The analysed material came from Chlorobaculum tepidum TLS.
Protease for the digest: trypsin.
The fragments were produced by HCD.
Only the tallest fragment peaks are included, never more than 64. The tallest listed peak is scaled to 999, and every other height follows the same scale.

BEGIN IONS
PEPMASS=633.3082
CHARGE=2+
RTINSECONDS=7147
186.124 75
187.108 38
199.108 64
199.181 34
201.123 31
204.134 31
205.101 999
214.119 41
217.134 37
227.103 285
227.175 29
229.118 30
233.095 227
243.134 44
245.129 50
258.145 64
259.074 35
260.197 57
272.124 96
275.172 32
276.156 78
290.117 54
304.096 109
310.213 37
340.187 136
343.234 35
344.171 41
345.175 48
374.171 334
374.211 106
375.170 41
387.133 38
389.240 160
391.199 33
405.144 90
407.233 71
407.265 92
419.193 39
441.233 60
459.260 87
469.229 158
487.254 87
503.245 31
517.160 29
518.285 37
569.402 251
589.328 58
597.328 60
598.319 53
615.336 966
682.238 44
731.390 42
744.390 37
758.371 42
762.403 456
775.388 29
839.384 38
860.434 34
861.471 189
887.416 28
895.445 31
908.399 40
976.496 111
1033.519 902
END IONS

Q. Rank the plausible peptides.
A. TMGDVFPELEK
Certainty: 0.99

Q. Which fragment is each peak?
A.
mz,ion
276.156,y2+
389.240,y3+
518.285,y4+
615.336,y5+
762.403,y6+
861.471,y7+
976.496,y8+
1033.519,y9+
233.095,b2+
290.117,b3+
405.144,b4+
258.145,y2-H2O+
597.328,y5-H2O+
744.390,y6-H2O+
387.133,b4-H2O+
205.101,a2+
199.108,internal PE-CO
217.134,internal FP-CO
227.103,internal PE
243.134,internal EL
245.129,internal FP
272.124,internal GDV
304.096,internal MGD
340.187,internal PEL
374.171,internal FPE
419.193,internal GDVF
469.229,internal PELE
487.254,internal FPEL